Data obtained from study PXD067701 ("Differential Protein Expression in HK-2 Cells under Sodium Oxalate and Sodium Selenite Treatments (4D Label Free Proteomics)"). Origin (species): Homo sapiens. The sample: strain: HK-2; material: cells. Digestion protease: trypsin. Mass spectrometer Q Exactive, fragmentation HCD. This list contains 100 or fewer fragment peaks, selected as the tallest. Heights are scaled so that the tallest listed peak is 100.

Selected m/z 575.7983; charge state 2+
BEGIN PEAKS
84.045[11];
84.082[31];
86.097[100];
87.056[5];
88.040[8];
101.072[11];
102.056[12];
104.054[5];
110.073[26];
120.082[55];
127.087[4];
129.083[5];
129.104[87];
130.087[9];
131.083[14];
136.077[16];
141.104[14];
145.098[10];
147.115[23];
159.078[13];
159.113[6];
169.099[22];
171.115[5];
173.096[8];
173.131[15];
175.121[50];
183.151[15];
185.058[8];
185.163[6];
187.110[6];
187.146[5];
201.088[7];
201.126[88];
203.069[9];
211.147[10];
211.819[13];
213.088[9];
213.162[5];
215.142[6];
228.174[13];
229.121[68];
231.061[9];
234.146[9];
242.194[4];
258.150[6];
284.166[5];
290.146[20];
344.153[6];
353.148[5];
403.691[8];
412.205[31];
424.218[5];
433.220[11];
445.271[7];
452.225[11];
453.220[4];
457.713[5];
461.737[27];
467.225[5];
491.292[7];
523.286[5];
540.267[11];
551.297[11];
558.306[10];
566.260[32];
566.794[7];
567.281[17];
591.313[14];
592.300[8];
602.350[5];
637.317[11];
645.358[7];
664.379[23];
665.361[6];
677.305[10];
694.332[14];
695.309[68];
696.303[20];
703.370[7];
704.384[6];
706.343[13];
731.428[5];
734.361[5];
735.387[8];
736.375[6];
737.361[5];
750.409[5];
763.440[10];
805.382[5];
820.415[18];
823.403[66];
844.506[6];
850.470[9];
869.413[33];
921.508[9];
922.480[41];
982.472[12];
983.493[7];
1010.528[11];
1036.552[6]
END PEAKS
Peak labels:
Imm-E-H2O 84.05
Imm-K-NH3 84.08
Imm-L/I 86.10
a1 88.04
Imm-E 102.06
Imm-F 120.08
y1 175.12
a2 201.13
IV internal 213.16
VK internal 228.17
b2 229.12
KE internal 258.15
b5-H2O++ 284.17
y2 290.15
y6-NH3++ 403.69
y6++ 412.21
y7-NH3++ 453.22
y7++ 461.74
y4 566.26
precursor-H2O++ 566.79
precursor-NH3++ 567.28
y5-H2O 677.31
y5 695.31
y6-H2O 805.38
y6 823.40
y7 922.48
Peptide: DIVKEFEDR
Certainty: secure
Modifications: none | Share of listed intensity explained: 50% | Bonds covered: 6 of 8 | Protein's organism: Homo sapiens | Peptide ends: one end was not made by the enzyme | Order taken from the database: D1-I2, F6-E7